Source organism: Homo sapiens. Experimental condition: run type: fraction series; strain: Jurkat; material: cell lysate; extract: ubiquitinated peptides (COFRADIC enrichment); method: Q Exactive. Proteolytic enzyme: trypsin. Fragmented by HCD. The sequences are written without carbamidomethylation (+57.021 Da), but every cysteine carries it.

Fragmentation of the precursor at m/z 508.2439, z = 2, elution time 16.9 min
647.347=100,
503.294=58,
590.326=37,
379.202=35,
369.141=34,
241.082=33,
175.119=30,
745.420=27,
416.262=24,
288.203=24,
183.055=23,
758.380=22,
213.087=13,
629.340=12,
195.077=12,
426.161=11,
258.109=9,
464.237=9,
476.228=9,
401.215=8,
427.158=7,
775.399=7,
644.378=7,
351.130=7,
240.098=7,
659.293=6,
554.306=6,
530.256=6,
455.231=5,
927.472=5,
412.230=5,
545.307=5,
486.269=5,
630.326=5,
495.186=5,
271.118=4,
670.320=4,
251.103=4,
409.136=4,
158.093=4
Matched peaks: 647.347: y6; 503.294: y4; 590.326: y5; 379.202: y7-H2O 2+; 369.141: b3; 241.082: b2; 175.119: y1; 416.262: y3; 288.203: y2; 758.380: y7-NH3; 213.087: a2; 629.340: y6-H2O; 426.161: b4; 258.109: internal EQ; 775.399: y7; 351.130: b3-H2O; 240.098: internal EQ-H2O; 486.269: y4-NH3; 630.326: y6-NH3; 495.186: b5-H2O; 409.136: b4-NH3; 158.093: y1-NH3
Peptide: [Gln->pyro-Glu]-QEQGSSQIR 0.99
Modifications: cyclisation to pyroglutamate on the N-terminus
Calculated mass: 1014.4730 Da
Share of listed intensity explained: 76%
Organism: Homo sapiens